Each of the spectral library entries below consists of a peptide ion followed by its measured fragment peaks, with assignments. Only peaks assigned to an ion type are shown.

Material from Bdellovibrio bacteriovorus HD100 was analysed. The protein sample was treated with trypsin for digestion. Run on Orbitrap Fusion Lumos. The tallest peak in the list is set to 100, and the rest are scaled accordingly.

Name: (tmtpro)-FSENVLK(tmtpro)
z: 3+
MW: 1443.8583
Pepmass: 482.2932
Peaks
451.319 (100) [y1],
782.398 (95) [b4],
564.403 (74) [y2],
668.356 (49) [b3],
452.282 (32) [b1],
539.314 (24) [b2],
754.403 (16) [a4],
521.303 (14) [b2-H2O],
881.467 (9) [b5],
640.361 (9) [a3],
305.214 (7) [whole tag],
853.472 (6) [a5],
424.287 (5) [a1],
650.345 (4) [b3-H2O],
226.082 (4) [internal EN-H2O],
282.704 (3) [y2++],
663.471 (3) [y3],
511.318 (2) [a2],
765.372 (2) [b4-NH3],
764.389 (2) [b4-H2O],
217.082 (2) [internal SE],
434.292 (2) [y1-NH3],
244.092 (1) [internal EN],
864.440 (1) [b5-NH3],
331.124 (1) [internal SEN],
214.118 (1) [internal NV]
Reliability: 0.99